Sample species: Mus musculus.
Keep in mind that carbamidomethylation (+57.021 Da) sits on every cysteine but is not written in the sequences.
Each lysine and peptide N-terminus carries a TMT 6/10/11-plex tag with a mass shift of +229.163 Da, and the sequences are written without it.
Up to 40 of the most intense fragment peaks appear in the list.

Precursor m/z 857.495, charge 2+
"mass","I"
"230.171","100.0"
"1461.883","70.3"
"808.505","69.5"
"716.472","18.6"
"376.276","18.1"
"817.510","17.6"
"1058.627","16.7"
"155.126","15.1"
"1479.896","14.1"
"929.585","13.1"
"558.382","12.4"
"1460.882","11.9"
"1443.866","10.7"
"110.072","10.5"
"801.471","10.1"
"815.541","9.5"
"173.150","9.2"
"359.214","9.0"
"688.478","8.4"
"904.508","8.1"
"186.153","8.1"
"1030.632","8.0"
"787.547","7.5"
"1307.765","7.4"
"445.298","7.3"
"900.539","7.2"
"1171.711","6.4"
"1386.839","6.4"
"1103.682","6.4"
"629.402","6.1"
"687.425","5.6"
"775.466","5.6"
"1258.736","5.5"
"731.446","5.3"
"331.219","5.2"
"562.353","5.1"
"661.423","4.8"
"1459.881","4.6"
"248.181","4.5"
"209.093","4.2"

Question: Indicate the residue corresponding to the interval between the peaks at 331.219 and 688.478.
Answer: Gap of 357.259 observed, consistent with residue mass 357.258 for lysine (K) with a TMT 6/10/11-plex tag.

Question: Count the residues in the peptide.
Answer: Its length is 9 residues.

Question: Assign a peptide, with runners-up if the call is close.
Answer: TKSEGPLS[Phospho]K
How sure: 99%

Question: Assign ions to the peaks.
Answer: 230.171 [intact tag], 331.219 [b1], 376.276 [y1], 445.298 [y2-H3PO4], 558.382 [y3-H3PO4], 688.478 [b2], 808.505 [prec-H3PO4^2], 1030.632 [a6], 1058.627 [b6], 1171.711 [b7]

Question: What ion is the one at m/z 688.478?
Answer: m/z 688.478 is due to b2, that is, the first 2 residues (TK), charge 1+.

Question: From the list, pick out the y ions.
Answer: y1.